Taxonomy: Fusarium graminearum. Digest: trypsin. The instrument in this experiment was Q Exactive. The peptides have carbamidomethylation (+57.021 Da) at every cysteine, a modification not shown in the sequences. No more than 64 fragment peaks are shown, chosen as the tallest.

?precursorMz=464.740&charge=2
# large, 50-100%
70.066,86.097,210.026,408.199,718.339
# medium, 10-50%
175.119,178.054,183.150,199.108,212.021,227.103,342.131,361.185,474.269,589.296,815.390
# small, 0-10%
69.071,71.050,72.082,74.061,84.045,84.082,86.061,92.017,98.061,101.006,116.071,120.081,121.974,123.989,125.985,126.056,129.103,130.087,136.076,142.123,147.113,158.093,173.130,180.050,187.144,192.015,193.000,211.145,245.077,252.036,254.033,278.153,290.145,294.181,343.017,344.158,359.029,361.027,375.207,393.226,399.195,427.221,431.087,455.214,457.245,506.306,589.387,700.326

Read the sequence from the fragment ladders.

Precursor m/z = 464.740, charge = 2+, neutral mass = 927.465 Da.

Reading the y ions from the C-terminus, with water plus a proton (19.018) as the start:
y1 175.119: +156.101 = R
y2 290.145: +115.026 = D
y3 361.185: +71.040 = A
y4 474.269: +113.084 = L/I
y5 589.296: +115.027 = D
y6 718.339: +129.043 = E
y7 815.390: +97.051 = P
From the final y ion to the full peptide (MH+): 113.08 = L/I

b fragments, read from the N-terminus, starting with one proton (1.007):
b2 211.145: +210.138 = a gap (could be L/I + P, in either order)
b4 455.214: +244.069 = a gap (could be D + E, or M(+15.99) + P, in either order)

LPEDIADR is the matched peptide, and its calculated mass is 927.466 Da. Caveat: nothing in these steps tells L from I.

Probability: 99%
Annotated peaks: y(1) (175.119), y(2) (290.145), y(3) (361.185), y(4) (474.269), y(5) (589.296), y(6) (718.339), y(7) (815.390), y(7)^2 (408.199), b(2) (211.145), b(4) (455.214), y(1)-NH3 (158.093), y(3)-NH3 (344.158), y(4)-NH3 (457.245), y(6)-H2O (700.326), y(7)-H2O^2 (399.195), a(2) (183.150), a(4) (427.221), internal PE-CO (199.108), internal PE (227.103), internal ED (245.077), internal PED (342.131), immonium P (70.066), immonium E-H2O (84.045), immonium L/I (86.097)